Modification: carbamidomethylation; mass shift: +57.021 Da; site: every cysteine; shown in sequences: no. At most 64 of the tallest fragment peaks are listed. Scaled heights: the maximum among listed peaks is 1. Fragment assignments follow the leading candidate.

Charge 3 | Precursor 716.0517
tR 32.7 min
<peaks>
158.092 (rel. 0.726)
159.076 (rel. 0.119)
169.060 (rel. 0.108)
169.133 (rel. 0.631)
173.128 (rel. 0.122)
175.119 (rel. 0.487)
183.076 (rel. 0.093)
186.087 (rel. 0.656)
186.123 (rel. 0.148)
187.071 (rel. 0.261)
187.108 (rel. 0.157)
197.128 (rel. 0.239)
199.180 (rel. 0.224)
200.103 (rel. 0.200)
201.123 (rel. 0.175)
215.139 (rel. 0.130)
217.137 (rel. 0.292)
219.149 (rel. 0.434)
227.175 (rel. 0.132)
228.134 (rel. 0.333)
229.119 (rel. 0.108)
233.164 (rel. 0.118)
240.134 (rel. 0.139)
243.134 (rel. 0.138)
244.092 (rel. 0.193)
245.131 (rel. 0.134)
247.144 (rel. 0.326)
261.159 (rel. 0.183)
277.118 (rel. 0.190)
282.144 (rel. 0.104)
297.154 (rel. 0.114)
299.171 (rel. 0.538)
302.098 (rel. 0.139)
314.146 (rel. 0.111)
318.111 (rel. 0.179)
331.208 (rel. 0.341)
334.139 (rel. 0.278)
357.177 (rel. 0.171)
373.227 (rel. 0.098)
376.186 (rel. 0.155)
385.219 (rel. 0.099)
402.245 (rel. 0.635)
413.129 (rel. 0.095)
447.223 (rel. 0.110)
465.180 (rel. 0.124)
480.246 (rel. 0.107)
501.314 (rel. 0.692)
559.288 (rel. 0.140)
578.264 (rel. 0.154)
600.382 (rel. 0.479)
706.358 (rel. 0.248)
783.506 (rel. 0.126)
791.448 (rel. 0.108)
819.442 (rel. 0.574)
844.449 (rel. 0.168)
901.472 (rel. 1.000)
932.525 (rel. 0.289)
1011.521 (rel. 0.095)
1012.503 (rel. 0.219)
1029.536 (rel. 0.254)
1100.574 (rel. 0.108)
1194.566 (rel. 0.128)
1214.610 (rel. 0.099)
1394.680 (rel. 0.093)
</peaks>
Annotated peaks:
ion	m/z
y1	175.119
y3	331.208
y4	402.245
y5	501.314
y6	600.382
y8	844.449
y9	901.472
y10	1029.536
y11	1100.574
y12	1214.610
b3	373.227
b5	559.288
b6	706.358
b7	819.442
b8	932.525
y1-NH3	158.092
y4-NH3	385.219
y10-H2O	1011.521
y10-NH3	1012.503
a7	791.448
int GE-CO	159.076
int GE-H2O	169.060
int NA	186.087
int GE	187.071
int LI-CO	199.180
int AQ	200.103
int LM-CO	217.137
int LI	227.175
int IN	228.134
int FL-CO	233.164
int LM	245.131
int FL	261.159
int EF	277.118
int INA	299.171
int GED	302.098
int NAQ	314.146
int MGE	318.111
int GEF	334.139
int GEFL	447.223
int MGEF	465.180
Proposed peptides:
  KLMGEFLINAQGEDVVAGVR - 99%
Elemental formula: C94H156N26O29S
Theoretical neutral mass: 2145.1252 Da
Mass error: +3.7 ppm
Precursor neutral mass: 2145.133 Da

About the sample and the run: Proteins were digested with trypsin. Fragmentation: HCD; instrument: Q Exactive.